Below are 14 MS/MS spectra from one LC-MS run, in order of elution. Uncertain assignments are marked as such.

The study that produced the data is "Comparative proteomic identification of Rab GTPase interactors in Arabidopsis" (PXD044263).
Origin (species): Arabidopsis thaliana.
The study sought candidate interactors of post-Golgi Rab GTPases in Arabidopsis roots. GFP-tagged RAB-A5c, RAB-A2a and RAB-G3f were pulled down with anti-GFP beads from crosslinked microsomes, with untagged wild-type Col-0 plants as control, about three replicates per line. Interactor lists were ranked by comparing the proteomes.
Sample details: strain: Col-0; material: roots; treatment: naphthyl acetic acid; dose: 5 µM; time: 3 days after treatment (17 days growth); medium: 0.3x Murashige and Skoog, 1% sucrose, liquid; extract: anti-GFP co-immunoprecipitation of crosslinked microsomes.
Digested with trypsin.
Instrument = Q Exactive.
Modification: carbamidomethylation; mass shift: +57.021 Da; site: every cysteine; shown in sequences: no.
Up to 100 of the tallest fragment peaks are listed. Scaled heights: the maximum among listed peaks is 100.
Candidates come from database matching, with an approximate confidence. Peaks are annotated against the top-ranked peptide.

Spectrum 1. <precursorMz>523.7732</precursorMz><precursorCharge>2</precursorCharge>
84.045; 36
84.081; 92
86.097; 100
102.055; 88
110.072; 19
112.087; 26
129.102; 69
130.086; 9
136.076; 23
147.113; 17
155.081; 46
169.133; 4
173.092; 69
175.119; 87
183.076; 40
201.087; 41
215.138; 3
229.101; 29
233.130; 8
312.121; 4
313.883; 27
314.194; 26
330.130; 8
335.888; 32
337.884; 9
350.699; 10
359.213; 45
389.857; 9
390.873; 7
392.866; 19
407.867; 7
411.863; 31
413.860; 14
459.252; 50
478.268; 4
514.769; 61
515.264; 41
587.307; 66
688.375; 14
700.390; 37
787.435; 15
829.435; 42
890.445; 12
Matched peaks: -
Likeliest peptide: no peptide assigned
Measured neutral mass: 1045.532 Da

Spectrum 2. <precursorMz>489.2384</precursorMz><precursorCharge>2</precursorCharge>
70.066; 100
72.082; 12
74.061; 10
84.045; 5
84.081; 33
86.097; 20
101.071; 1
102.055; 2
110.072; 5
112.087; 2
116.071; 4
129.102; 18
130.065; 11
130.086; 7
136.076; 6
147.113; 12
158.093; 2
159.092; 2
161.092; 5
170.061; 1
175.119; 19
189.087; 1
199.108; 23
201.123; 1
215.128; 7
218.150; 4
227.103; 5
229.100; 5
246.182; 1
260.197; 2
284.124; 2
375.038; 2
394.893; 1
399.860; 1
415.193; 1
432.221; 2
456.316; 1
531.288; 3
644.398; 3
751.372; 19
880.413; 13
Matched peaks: -
Likeliest peptide: no confident match
Measured neutral mass: 976.462 Da

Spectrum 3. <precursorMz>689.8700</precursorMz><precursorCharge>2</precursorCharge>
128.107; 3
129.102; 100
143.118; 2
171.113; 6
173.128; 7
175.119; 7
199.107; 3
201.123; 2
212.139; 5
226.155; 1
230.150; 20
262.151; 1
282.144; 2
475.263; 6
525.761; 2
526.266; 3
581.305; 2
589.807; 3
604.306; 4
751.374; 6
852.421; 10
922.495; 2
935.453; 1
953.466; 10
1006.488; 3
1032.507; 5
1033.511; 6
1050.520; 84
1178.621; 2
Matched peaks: -
Likeliest peptide: unassigned
Measured neutral mass: 1377.725 Da

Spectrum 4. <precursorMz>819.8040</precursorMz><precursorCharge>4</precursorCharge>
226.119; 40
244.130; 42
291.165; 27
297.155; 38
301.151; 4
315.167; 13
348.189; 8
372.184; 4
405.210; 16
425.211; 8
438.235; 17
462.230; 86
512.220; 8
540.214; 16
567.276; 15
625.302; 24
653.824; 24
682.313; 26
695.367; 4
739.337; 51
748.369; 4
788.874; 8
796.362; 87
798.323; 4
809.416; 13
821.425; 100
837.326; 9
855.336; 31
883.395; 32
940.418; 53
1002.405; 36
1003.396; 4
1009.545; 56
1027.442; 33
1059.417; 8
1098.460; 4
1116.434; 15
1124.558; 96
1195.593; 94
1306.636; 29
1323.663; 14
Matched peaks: -
Likeliest peptide: unknown
Measured neutral mass: 3275.187 Da
Part of the spectrum fits: AATAQANSLNKEFGSK [z=2] - 244.130 (b3); 291.165 (y3); 315.167 (b4); 438.235 (y4); 567.276 (y5); 695.367 (y6); 809.416 (y7)

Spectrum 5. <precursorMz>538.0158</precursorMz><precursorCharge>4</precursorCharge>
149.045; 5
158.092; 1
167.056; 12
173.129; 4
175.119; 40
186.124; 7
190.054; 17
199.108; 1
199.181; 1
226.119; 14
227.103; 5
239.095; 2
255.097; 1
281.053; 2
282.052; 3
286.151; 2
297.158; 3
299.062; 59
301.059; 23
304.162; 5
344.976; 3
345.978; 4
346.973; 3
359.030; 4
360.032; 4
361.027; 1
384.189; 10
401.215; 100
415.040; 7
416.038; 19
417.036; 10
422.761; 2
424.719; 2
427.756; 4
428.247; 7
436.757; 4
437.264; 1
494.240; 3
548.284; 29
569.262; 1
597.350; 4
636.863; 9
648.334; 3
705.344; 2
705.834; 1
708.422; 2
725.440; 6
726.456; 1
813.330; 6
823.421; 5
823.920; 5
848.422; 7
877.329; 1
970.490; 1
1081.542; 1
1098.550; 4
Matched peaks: -
Likeliest peptide: no reliable match
Measured neutral mass: 2148.034 Da

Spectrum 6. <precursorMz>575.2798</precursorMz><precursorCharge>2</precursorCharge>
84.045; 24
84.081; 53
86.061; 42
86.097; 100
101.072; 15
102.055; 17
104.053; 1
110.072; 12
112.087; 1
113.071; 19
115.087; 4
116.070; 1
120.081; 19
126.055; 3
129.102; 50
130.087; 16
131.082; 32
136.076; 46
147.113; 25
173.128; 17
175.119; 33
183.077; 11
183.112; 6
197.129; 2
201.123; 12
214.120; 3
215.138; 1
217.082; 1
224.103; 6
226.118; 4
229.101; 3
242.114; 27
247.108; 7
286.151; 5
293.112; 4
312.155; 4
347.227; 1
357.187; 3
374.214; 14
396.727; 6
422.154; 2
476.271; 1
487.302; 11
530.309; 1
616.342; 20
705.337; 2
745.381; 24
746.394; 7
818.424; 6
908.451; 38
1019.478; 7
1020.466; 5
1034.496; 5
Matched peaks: -
Likeliest peptide: unknown
Measured neutral mass: 1148.545 Da

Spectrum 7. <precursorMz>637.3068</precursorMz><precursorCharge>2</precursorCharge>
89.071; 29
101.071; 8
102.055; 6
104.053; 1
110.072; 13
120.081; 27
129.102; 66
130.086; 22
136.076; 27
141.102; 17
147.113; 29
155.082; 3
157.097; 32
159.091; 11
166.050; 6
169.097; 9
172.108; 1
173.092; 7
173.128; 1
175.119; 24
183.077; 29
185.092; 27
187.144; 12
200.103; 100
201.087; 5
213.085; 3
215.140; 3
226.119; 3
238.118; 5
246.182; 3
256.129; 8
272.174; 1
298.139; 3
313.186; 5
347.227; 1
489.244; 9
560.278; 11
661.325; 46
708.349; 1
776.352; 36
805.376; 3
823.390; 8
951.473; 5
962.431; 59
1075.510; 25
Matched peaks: -
Likeliest peptide: no confident match
Measured neutral mass: 1272.599 Da

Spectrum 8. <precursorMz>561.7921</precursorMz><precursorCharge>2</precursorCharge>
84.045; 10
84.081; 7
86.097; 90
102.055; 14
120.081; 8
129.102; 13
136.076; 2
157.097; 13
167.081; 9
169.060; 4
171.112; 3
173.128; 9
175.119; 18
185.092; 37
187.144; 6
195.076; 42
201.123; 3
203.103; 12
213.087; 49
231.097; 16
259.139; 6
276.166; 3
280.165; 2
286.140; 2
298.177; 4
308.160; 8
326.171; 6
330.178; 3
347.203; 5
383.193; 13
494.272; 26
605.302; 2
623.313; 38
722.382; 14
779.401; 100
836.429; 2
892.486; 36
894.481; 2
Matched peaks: 175.119 (y1 +R); 779.401 (y6); 892.486 (y7 +L); 231.097 (b2 +TE); 213.087 (b2-H2O); 326.171 (b3-H2O); 203.103 (a2); 173.128 (int(LS-CO)); 201.123 (int(LS)); 84.045 (imm(E-H2O)); 84.081 (imm(K-NH3)); 86.097 (imm(L/I)); 102.055 (imm(E)); 136.076 (imm(Y))
Likeliest peptide: TELSYPKER
Certainty: 0.30
Measured neutral mass: 1121.570 Da

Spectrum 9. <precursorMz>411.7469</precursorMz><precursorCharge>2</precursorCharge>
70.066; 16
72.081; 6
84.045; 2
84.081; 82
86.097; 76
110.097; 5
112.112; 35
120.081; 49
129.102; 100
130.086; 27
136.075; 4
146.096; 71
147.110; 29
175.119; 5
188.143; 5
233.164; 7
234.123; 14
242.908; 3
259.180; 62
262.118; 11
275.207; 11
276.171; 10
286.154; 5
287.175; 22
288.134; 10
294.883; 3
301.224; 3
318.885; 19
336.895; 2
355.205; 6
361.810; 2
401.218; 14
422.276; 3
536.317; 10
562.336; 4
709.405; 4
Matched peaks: -
Likeliest peptide: no peptide assigned
Measured neutral mass: 821.479 Da

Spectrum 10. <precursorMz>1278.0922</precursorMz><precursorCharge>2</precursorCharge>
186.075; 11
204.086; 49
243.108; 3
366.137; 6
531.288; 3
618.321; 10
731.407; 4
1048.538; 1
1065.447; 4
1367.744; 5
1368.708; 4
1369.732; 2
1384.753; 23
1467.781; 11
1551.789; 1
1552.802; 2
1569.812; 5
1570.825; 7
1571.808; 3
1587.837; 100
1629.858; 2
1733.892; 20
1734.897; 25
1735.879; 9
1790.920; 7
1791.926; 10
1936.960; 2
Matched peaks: -
Likeliest peptide: no reliable match
Measured neutral mass: 2554.170 Da

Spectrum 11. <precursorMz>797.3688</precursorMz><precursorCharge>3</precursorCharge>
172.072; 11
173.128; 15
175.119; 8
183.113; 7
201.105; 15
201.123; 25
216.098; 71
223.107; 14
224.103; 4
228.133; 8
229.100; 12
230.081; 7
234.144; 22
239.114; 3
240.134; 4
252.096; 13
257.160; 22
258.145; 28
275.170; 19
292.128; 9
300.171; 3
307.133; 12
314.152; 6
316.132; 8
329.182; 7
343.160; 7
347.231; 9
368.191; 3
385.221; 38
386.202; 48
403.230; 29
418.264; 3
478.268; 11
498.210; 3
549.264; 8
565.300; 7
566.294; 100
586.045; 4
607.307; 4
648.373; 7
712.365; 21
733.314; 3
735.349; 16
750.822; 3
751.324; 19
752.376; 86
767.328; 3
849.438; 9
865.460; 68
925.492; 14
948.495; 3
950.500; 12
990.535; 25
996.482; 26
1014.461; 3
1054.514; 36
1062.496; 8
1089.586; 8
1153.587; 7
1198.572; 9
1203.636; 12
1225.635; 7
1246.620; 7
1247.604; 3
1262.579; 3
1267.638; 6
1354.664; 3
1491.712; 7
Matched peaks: -
Likeliest peptide: no confident match
Measured neutral mass: 2389.085 Da

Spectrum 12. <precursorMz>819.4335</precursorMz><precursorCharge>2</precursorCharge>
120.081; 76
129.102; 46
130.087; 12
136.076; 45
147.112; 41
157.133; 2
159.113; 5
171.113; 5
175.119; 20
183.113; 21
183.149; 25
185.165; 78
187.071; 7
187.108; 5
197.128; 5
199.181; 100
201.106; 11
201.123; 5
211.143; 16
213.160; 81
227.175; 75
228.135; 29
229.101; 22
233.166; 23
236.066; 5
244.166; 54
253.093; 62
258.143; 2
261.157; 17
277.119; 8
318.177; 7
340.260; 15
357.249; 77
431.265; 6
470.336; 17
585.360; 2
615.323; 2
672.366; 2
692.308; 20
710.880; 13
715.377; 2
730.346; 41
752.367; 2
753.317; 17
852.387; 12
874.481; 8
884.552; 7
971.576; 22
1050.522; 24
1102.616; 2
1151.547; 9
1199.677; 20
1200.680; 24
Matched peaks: 147.112 (y1 +K); 244.166 (y2 +P); 357.249 (y3 +L); 1151.547 (y10); 227.175 (b2 +LI); 340.260 (b3 +L); 129.102 (y1-H2O); 130.087 (y1-NH3); 199.181 (a2); 120.081 (imm(F))
Likeliest peptide: LILFSNMFEGELPK
Certainty: 0.75
Measured neutral mass: 1636.852 Da

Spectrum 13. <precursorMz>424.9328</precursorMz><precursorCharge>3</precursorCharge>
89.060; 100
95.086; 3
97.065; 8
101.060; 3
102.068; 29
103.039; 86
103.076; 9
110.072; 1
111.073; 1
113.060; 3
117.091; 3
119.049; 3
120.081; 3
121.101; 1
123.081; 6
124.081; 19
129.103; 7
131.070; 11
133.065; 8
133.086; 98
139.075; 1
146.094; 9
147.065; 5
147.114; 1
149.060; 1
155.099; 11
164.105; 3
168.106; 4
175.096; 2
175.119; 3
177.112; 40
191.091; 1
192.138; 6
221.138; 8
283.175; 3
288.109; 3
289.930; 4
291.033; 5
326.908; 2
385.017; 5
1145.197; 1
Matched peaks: -
Likeliest peptide: unassigned
Measured neutral mass: 1271.777 Da

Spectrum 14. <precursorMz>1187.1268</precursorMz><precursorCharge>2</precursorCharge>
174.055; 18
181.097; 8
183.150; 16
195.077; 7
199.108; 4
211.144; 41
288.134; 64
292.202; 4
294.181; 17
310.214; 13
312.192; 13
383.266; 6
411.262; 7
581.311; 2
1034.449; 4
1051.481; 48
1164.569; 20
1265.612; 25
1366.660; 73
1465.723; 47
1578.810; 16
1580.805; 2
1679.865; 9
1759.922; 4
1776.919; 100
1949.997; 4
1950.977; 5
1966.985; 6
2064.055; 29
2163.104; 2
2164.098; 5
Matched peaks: -
Likeliest peptide: no confident match
Measured neutral mass: 2372.239 Da